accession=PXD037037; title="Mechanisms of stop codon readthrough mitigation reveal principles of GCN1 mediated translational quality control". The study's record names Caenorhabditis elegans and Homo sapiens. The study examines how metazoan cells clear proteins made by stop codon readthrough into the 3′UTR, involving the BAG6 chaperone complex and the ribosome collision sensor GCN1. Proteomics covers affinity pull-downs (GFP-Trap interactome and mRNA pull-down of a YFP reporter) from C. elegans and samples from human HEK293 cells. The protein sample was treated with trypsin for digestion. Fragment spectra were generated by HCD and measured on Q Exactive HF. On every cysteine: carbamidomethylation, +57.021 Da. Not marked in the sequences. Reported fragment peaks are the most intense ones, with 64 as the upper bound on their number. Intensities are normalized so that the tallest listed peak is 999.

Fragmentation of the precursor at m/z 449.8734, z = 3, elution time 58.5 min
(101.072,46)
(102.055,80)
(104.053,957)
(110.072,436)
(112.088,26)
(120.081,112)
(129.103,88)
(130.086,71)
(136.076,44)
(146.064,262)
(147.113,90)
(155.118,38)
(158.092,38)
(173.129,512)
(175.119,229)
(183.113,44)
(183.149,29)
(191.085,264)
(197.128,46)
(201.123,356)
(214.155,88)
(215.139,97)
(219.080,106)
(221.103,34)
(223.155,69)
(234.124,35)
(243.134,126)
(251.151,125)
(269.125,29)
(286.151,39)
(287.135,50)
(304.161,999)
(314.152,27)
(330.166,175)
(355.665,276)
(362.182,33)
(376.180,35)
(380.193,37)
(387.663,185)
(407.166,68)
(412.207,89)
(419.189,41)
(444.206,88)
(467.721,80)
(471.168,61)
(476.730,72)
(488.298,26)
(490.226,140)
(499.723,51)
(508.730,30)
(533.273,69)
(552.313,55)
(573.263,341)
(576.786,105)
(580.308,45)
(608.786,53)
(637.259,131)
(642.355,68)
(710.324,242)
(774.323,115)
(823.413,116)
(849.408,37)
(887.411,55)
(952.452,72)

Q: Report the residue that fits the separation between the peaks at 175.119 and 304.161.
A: The spacing of 129.042 matches glutamate (E), whose residue mass is 129.043.

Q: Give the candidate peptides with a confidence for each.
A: MSLELHM[+15.9949]ADER
Reliability: firm, 99%
Other possibilities: none close

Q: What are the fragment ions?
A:
102.055	E immonium
104.053	M immonium
110.072	H immonium
112.088	R-NH3 immonium
158.092	y1-NH3
173.129	int SL-CO
175.119	y1
183.113	int SL-H2O
191.085	a2
201.123	int SL
215.139	int LE-CO
219.080	b2
223.155	int LH-CO
243.134	int LE
251.151	int LH
286.151	y2-H2O
287.135	y2-NH3
304.161	y2
314.152	b3-H2O
330.166	int SLE
355.665	y6-CH4SO 2+
362.182	int ELH-H2O
380.193	int ELH
387.663	y6 2+
412.207	y7-CH4SO 2+
419.189	y3
444.206	y7 2+
471.168	int HM[+15.9949]AD
476.730	y8-CH4SO 2+
490.226	y4
499.723	y8-H2O 2+
508.730	y8 2+
573.263	y5-CH4SO
576.786	y10-CH4SO 2+
608.786	y10 2+
637.259	y5
710.324	y6-CH4SO
774.323	y6
887.411	y7
952.452	y8-CH4SO

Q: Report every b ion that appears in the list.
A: b2.

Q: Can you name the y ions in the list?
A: y1, y2, y3, y4, y5, y6, y7, y8 and y10.